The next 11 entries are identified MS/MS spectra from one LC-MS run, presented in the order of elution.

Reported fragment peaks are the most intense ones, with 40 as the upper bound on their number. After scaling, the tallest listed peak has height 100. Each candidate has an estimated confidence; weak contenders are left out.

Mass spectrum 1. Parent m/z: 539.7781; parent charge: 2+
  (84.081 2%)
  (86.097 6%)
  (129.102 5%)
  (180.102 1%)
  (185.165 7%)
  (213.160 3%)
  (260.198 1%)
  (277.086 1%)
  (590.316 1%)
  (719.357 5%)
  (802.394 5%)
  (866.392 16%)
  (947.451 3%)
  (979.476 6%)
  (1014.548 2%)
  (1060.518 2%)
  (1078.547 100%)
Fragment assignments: 84.081 [immonium K-17]; 86.097 [immonium L/I]; 185.165 [a(2)]; 213.160 [b(2)]; 260.198 [y(2)]; 590.316 [y(5)]; 719.357 [y(6)]; 802.394 [y(7)-64]; 866.392 [y(7)]; 947.451 [b(8)]; 979.476 [y(8)]; 1078.547 [precursor]
Match: VLM[+15.9949]EENSKL - firm, 99%
Calculated monoisotopic mass: 1077.5376 Da; Backbone bonds with an ion: 6 of 8; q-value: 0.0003; Residues the ladder does not order: E5-S7

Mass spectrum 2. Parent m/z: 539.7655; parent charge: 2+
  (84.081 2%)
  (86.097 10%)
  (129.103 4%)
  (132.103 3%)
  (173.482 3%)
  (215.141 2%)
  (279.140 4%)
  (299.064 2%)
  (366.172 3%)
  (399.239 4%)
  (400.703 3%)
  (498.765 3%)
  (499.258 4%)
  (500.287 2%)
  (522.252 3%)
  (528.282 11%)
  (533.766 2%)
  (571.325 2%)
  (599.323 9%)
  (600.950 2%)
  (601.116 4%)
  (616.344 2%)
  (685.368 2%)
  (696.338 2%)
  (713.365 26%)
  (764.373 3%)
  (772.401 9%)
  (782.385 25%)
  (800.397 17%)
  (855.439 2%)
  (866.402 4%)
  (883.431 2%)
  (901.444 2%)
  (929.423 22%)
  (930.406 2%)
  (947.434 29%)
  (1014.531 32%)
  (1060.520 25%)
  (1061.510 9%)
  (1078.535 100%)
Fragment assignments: 86.097 [immonium L/I]; 132.103 [y(1)]; 215.141 [y(2)-64]; 279.140 [y(2)]; 366.172 [y(3)]; 399.239 [b(3)]; 400.703 [b(7)^2]; 500.287 [a(4)]; 528.282 [b(4)]; 571.325 [a(5)]; 599.323 [b(5)]; 685.368 [a(6)]; 696.338 [b(6)-17]; 713.365 [b(6)]; 772.401 [a(7)]; 782.385 [b(7)-18]; 800.397 [b(7)]; 883.431 [b(8)-64]; 929.423 [b(8)-18]; 930.406 [b(8)-17]; 947.434 [b(8)]; 1078.535 [precursor]
Match: RLEEANSM[+15.9949]L - firm, 99%
Calculated monoisotopic mass: 1077.5125 Da; Backbone bonds with an ion: 6 of 8; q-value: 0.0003; Residues the ladder does not order: R1-E3

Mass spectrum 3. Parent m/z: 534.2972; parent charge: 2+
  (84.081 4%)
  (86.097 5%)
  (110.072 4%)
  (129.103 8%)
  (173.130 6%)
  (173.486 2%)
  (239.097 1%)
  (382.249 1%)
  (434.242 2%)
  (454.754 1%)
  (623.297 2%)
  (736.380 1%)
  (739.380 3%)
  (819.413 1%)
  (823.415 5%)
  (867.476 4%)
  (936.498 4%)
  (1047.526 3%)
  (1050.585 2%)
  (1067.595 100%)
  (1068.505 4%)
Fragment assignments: 84.081 [immonium K-17]; 86.097 [immonium L/I]; 110.072 [immonium H]; 173.130 [a(2)]; 382.249 [y(3)]; 434.242 [y(7)^2]; 739.380 [y(6)]; 823.415 [b(7)]; 867.476 [y(7)]; 936.498 [b(8)]; 1067.595 [precursor]
Match: SLKNQDHLL - firm, 99%
Calculated monoisotopic mass: 1066.5771 Da; Backbone bonds with an ion: 5 of 8; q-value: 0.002; Residues the ladder does not order: S1-L2, N4-D6

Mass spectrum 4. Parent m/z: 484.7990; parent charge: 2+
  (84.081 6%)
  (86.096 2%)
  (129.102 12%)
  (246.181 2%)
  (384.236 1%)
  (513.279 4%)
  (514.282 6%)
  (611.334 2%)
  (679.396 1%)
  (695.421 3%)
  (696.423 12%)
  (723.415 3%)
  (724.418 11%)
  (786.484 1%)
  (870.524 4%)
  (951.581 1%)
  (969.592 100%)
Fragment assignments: 84.081 [immonium K-17]; 86.096 [immonium L/I]; 246.181 [y(2)]; 384.236 [b(3)]; 513.279 [b(4)]; 695.421 [a(6)]; 723.415 [b(6)]
Match: RLNEPIKV - good, 90%
Calculated monoisotopic mass: 967.5815 Da; Backbone bonds with an ion: 3 of 7; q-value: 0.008; Residues the ladder does not order: R1-N3, P5-I6, K7-V8

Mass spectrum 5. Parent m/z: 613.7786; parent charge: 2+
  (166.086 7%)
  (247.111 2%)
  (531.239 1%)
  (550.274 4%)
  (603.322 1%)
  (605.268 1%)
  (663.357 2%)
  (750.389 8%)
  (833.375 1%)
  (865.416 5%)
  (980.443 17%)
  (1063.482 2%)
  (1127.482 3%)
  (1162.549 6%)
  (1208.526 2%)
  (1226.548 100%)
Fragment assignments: 166.086 [y(1)]; 247.111 [b(2)]; 531.239 [b(9)^2]; 550.274 [y(4)]; 605.268 [precursor-17^2]; 663.357 [y(5)]; 750.389 [y(6)]; 865.416 [y(7)]; 980.443 [y(8)]; 1063.482 [y(9)-64]; 1127.482 [y(9)]; 1226.548 [precursor]
Match: VM[+15.9949]DDSINNRF - firm, 99%
Calculated monoisotopic mass: 1225.5397 Da; Backbone bonds with an ion: 7 of 9; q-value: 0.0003; Residues the ladder does not order: N7-R9

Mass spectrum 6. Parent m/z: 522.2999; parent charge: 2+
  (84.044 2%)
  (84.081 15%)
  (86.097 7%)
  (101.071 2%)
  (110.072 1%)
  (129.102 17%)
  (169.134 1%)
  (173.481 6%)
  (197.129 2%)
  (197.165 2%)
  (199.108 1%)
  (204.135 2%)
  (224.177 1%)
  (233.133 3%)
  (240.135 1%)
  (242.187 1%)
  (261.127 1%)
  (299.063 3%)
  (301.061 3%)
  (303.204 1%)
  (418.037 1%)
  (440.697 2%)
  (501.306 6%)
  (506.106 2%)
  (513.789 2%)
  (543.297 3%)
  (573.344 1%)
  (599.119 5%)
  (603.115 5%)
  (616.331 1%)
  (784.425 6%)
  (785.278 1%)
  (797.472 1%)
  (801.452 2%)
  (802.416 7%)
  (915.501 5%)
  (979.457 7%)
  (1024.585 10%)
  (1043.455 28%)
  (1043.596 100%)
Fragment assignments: 84.081 [immonium K-17]; 86.097 [immonium L/I]; 129.102 [y(1)-18]; 204.135 [y(2)]; 224.177 [b(2)-18]; 242.187 [b(2)]; 303.204 [y(3)]; 501.306 [y(5)]; 513.789 [precursor-17^2]; 543.297 [b(4)]; 616.331 [y(6)]; 802.416 [y(7)]; 915.501 [y(8)]; 1043.596 [precursor]
Match: KLWDPTVGK - good, 90%
Calculated monoisotopic mass: 1042.5811 Da; Backbone bonds with an ion: 6 of 8; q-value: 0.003; Residues the ladder does not order: P5-T6, G8-K9

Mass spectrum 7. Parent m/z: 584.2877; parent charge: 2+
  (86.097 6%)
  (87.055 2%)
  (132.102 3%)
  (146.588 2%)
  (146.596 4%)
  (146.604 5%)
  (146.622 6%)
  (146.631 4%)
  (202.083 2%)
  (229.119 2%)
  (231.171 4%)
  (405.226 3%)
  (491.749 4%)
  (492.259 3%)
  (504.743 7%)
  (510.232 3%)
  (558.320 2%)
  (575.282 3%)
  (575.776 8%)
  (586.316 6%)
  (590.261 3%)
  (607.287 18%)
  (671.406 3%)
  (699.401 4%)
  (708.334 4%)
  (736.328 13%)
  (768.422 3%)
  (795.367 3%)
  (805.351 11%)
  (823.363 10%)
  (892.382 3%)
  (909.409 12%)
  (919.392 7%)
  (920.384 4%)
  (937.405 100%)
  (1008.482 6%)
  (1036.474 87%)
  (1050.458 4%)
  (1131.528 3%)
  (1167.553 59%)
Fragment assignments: 86.097 [immonium L/I]; 87.055 [immonium N]; 132.102 [y(1)]; 202.083 [SN internal]; 231.171 [y(2)]; 405.226 [b(3)]; 492.259 [b(4)]; 510.232 [b(9)-17^2]; 575.282 [precursor-18^2]; 575.776 [precursor-17^2]; 590.261 [b(5)-17]; 607.287 [b(5)]; 708.334 [a(6)]; 736.328 [b(6)]; 795.367 [a(7)]; 805.351 [b(7)-18]; 823.363 [b(7)]; 909.409 [a(8)]; 919.392 [b(8)-18]; 920.384 [b(8)-17]; 937.405 [b(8)]; 1008.482 [a(9)]; 1036.474 [b(9)]
Match: RTFSDESNVL - firm, 99%
Calculated monoisotopic mass: 1166.5568 Da; Backbone bonds with an ion: 7 of 9; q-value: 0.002; Residues the ladder does not order: R1-F3

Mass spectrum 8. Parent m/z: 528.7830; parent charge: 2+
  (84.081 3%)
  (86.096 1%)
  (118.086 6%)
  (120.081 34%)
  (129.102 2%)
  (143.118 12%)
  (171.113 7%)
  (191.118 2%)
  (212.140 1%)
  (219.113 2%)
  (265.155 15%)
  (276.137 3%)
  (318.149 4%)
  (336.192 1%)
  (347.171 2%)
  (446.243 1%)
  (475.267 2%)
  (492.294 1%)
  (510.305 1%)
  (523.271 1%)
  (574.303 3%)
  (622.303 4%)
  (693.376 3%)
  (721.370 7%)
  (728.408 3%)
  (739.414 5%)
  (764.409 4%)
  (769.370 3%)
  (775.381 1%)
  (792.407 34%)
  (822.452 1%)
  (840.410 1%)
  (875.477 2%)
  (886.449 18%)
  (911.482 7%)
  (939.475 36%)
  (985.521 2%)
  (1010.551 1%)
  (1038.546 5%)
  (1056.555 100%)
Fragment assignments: 84.081 [immonium K-17]; 118.086 [y(1)]; 120.081 [immonium F]; 143.118 [a(2)]; 171.113 [b(2)]; 191.118 [FA-28 internal]; 219.113 [FA internal]; 265.155 [y(2)]; 276.137 [M[+15.9949]K internal]; 318.149 [b(3)]; 336.192 [y(3)]; 347.171 [QFA internal]; 446.243 [b(4)]; 475.267 [KQFA internal]; 510.305 [b(5)-64]; 574.303 [b(5)]; 693.376 [a(6)]; 721.370 [b(6)]; 728.408 [b(7)-64]; 739.414 [y(6)]; 764.409 [a(7)]; 775.381 [b(7)-17]; 792.407 [b(7)]; 822.452 [y(7)-64]; 875.477 [b(8)-64]; 886.449 [y(7)]; 911.482 [a(8)]; 939.475 [b(8)]; 985.521 [y(8)]; 1056.555 [precursor]
Match: AVM[+15.9949]KQFAFV - firm, 99%
Calculated monoisotopic mass: 1055.5474 Da; Backbone bonds with an ion: 8 of 8; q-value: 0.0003; Residues the ladder does not order: none

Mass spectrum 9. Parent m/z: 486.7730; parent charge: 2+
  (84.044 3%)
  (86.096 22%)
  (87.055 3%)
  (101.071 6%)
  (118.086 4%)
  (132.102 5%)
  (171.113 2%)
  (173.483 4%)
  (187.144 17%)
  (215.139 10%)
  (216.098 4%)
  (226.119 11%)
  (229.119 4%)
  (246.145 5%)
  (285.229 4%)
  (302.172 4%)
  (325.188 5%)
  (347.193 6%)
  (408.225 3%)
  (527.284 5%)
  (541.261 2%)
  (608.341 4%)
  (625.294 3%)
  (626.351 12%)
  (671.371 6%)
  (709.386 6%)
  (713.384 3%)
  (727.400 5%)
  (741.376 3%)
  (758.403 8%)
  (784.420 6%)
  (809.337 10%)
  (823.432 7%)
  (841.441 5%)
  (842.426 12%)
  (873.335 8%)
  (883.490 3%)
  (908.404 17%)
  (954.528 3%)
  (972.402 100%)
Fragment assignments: 84.044 [immonium Q-17]; 86.096 [immonium L/I]; 87.055 [immonium N]; 101.071 [immonium Q]; 132.102 [y(1)]; 187.144 [a(2)]; 215.139 [b(2)]; 229.119 [y(2)-17]; 246.145 [y(2)]; 302.172 [b(3)]; 325.188 [PQV internal]; 347.193 [y(3)]; 527.284 [b(5)]; 608.341 [b(6)-18]; 626.351 [b(6)]; 671.371 [y(6)]; 709.386 [b(7)-18]; 727.400 [b(7)]; 741.376 [y(7)-17]; 758.403 [y(7)]; 823.432 [b(8)-18]; 841.441 [b(8)]
Match: TLSPQVTNL - firm, 99%
Calculated monoisotopic mass: 971.5288 Da; Backbone bonds with an ion: 6 of 8; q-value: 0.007; Residues the ladder does not order: T1-L2, P4-Q5

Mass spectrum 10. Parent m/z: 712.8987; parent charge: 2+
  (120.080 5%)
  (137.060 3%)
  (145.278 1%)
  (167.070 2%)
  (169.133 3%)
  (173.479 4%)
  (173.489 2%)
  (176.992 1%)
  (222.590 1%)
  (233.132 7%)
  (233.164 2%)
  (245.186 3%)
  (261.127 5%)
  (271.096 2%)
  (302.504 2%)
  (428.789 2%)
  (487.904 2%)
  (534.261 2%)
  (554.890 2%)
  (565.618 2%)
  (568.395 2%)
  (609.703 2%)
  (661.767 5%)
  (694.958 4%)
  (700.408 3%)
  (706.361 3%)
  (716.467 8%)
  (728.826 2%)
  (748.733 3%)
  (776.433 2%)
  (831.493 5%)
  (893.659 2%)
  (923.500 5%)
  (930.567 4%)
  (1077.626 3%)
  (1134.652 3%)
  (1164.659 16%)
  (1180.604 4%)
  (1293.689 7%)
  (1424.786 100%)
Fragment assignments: 120.080 [immonium F]; 233.132 [a(2)]; 245.186 [y(2)]; 261.127 [b(2)]; 534.261 [b(9)^2]; 716.467 [y(6)]; 831.493 [y(7)]; 930.567 [y(8)]; 1077.626 [y(9)]; 1164.659 [y(10)]; 1180.604 [b(10)]; 1293.689 [b(11)]; 1424.786 [precursor]
Match: M[+15.9949]LSFVDTRTLLL - firm, 99%
Calculated monoisotopic mass: 1423.7745 Da; Backbone bonds with an ion: 8 of 11; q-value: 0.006; Residues the ladder does not order: M1-L2, T7-T9

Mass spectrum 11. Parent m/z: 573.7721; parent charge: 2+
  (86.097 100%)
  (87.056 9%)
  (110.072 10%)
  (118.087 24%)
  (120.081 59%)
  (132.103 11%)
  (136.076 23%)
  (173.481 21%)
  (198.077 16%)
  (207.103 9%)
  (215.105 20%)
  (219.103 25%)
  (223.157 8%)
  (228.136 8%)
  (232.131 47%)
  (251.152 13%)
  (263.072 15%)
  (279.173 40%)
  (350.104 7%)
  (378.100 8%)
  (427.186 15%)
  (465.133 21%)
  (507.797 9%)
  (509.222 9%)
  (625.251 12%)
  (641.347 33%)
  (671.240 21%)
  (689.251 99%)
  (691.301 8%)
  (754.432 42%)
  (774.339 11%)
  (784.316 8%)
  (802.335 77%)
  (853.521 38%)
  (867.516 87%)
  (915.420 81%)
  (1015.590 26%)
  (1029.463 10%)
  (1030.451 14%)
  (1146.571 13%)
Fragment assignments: 86.097 [immonium L/I]; 87.056 [immonium N]; 118.087 [y(1)]; 215.105 [y(2)-17]; 228.136 [IN internal]; 232.131 [y(2)]; 263.072 [DM[+15.9949] internal]; 350.104 [SDM[+15.9949] internal]; 378.100 [DM[+15.9949]D internal]; 427.186 [b(4)]; 465.133 [SDM[+15.9949]D internal]; 625.251 [b(6)-64]; 671.240 [b(6)-18]; 689.251 [b(6)]; 774.339 [a(7)]; 802.335 [b(7)]; 915.420 [b(8)]; 1029.463 [b(9)]
Match: [-17.0265]-QLSDM[+15.9949]DLINV - firm, 99%
Calculated monoisotopic mass: 1145.5274 Da; Backbone bonds with an ion: 5 of 9; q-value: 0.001; Residues the ladder does not order: Q1-D4, M5-D6

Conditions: Sample source (organism): Homo sapiens. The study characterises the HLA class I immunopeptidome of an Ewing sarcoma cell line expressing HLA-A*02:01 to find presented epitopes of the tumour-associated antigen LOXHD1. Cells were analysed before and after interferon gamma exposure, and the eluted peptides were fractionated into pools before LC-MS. Sample details: run type: fraction series; strain: SK-N-MC expressing HLA-A*02:01; material: cells; health: Ewing sarcoma; treatment: untreated; extract: HLA class I peptides (bb7.2 immunoprecipitation); fraction: 7. A protease was not used on the sample before the peptides were measured. Instrument | Orbitrap Fusion.